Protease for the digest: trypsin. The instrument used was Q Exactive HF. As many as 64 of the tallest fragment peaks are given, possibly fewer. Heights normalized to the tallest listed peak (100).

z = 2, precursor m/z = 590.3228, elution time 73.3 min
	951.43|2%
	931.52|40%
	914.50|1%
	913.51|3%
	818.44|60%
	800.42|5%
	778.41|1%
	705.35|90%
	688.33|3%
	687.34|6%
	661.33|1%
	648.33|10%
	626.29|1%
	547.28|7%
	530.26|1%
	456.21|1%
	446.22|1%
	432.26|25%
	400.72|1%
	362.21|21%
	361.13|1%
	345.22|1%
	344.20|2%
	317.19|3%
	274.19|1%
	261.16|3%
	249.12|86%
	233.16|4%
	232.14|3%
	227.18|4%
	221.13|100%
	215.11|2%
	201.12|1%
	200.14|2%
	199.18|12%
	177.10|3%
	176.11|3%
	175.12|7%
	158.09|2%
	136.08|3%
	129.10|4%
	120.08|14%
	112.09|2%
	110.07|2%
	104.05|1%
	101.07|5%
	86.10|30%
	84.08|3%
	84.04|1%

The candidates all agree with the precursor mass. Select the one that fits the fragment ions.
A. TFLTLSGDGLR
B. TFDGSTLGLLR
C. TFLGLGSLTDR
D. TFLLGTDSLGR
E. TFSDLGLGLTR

Answer: D

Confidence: 99%
Fragment assignments:
- immonium L/I, 86.10
- immonium R-17, 112.09
- immonium F, 120.08
- y1-17, 158.09
- y1, 175.12
- int. LL-28, 199.18
- int. SL, 201.12
- y2-17, 215.11
- a2, 221.13
- int. LL, 227.18
- y2, 232.14
- int. FL-28, 233.16
- b2, 249.12
- int. FL, 261.16
- b3-18, 344.20
- y3, 345.22
- int. GTDS, 361.13
- b3, 362.21
- y8-18^2, 400.72
- y4, 432.26
- y5-17, 530.26
- y5, 547.28
- y6, 648.33
- y7-18, 687.34
- y7-17, 688.33
- y7, 705.35
- y8-18, 800.42
- y8, 818.44
- y9-18, 913.51
- y9-17, 914.50
- y9, 931.52